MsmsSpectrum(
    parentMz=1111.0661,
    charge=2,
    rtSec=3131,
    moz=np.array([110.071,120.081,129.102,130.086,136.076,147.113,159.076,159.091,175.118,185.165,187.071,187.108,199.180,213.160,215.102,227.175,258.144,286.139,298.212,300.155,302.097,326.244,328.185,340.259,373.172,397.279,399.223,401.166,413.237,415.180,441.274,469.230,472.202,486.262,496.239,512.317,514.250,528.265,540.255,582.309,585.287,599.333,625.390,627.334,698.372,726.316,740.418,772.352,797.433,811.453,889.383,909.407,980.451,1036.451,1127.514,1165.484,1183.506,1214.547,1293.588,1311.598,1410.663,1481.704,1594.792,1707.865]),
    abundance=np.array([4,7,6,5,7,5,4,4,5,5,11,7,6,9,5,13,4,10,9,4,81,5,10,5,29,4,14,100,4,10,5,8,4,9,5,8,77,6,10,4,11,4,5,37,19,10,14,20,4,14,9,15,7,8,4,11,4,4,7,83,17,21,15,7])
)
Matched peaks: 147.11 y1, 772.35 y6, 909.41 y7, 980.45 y8, 1127.51 y9, 1214.55 y10, 1311.60 y11, 1410.66 y12, 1481.70 y13, 1594.79 y14, 1707.87 y15, 187.07 b2, 302.10 b3, 401.17 b4, 514.25 b5, 627.33 b6, 740.42 b7, 811.45 b8, 129.10 y1-H2O, 130.09 y1-NH3, 258.14 y2-H2O, 1293.59 y11-H2O, 496.24 b5-H2O, 159.08 a2, 373.17 a4, 185.17 int. VI-CO, 187.11 int. DV-CO, 199.18 int. II-CO, 213.16 int. VI, 215.10 int. DV, 227.18 int. II, 286.14 int. ADV, 298.21 int. ILA, 326.24 int. VII, 328.19 int. DVI, 340.26 int. IIL, 397.28 int. ILAV, 399.22 int. ADVI, 540.26 int. PSFAH, 110.07 imm. H, 120.08 imm. F, 136.08 imm. Y
Interpretation: DADVIILAVPSFAHGEYFEK, probability 99%
PTMs: none
Calculated mass: 2220.1103 Da
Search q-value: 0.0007
Order not shown by the fragments: D1-A2, G15-E19

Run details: Sample species: Prorocentrum donghaiense. Conditions of this sample: material: cells (field phytoplankton); setting: coastal sea, dinoflagellate bloom area; extract: tryptic peptides, high-pH reversed-phase fraction. Digestion of the proteins employed trypsin. Tandem mass spectra were obtained on Q Exactive HF by means of HCD fragmentation.